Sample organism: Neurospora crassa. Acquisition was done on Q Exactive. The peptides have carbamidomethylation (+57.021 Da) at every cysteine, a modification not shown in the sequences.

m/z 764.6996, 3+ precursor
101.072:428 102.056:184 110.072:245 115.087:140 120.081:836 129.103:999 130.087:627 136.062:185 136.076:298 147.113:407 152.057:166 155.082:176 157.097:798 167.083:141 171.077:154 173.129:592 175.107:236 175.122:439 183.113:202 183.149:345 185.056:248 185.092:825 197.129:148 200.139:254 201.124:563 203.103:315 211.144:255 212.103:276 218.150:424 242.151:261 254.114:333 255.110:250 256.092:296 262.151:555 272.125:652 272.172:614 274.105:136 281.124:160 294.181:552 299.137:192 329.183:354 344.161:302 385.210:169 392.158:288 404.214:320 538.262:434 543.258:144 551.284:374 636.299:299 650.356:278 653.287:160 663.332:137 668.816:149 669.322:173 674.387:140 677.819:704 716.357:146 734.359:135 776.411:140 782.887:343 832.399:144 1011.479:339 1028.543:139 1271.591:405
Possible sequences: {"TTSLQVPLT(+79.97)PYTEKDFESR": 0.99}
Share of listed intensity explained: 38%
Backbone bonds with an ion: 6 of 18
Peak annotations:
imm. F 120.081
b2-H2O+ 185.092
y11-H3PO4++ 677.819
b3-H2O+ 272.125
y2+ 262.151
y4+ 538.262
imm. Q 101.072
y10+ 1271.591
internal SLQ 329.183
y13-H3PO4++ 782.887
y8+ 1011.479
b2+ 203.103
y10++ 636.299
imm. Y 136.076
internal PLT(+79.97) 392.158
a2+ 175.107
imm. E 102.056
b4-H2O+ 385.210
y5+ 653.287
y12-H3PO4++ 734.359